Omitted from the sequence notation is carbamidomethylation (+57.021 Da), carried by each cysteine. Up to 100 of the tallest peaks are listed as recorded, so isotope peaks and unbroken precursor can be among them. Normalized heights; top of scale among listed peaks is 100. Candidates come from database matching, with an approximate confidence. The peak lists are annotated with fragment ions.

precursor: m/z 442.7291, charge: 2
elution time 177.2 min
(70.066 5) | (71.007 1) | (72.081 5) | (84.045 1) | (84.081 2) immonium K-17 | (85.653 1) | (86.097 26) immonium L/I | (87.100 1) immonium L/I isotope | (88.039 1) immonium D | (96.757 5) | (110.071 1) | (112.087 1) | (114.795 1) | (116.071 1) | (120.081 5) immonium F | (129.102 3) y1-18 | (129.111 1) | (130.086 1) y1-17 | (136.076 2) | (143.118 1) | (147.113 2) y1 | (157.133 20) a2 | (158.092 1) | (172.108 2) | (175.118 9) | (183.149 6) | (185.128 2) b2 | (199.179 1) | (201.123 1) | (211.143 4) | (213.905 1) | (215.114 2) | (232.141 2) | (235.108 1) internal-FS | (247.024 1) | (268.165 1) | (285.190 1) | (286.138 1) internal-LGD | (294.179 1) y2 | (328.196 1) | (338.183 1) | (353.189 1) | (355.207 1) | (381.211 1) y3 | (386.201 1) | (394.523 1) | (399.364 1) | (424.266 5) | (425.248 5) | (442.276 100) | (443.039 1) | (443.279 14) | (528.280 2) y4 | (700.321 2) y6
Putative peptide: ALGDFSFK [0.98]
Modified residues: none | Molecular formula: C42H61N9O12 | Monoisotopic mass: 883.4440 Da | Precursor mass error: -0.4 ppm | Share of listed intensity explained: 28% | Bond coverage: 5 of 7 | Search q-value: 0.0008 | Source protein: protein-serine/threonine phosphatase (TRIADDRAFT_25999, B3RXN7)

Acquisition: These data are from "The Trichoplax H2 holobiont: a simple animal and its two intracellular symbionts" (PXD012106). The material is from Trichoplax sp. H2. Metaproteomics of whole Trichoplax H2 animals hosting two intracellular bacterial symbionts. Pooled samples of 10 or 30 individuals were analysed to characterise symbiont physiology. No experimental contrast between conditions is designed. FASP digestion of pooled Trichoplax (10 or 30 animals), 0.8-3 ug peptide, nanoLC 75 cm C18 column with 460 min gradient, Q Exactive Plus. Recorded for this sample: material: whole animals. The peptides come from proteins digested with trypsin. Fragmentation type: HCD.